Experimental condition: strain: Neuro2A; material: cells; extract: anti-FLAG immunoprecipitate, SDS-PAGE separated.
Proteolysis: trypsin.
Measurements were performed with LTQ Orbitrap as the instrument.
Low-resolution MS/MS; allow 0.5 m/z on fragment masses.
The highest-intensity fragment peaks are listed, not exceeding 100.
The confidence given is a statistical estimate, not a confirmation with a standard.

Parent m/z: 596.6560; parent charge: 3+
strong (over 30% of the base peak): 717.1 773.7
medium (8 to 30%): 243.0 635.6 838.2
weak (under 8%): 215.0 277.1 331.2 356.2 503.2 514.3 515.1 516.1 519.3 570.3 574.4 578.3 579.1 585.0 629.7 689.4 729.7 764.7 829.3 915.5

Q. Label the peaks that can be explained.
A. b2+ = 243.0, y3+ = 331.2, b3+ = 356.2, y5+ = 503.2, y10++ = 514.3, y14+++ = 516.1, b4+ = 519.3, y11++ = 579.1, y12++ = 635.6, y7+ = 689.4, y13++ = 717.1, y14++ = 773.7, y15++ = 838.2

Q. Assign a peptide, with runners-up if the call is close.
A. LEIYLEPLKDAGDGVR (confident)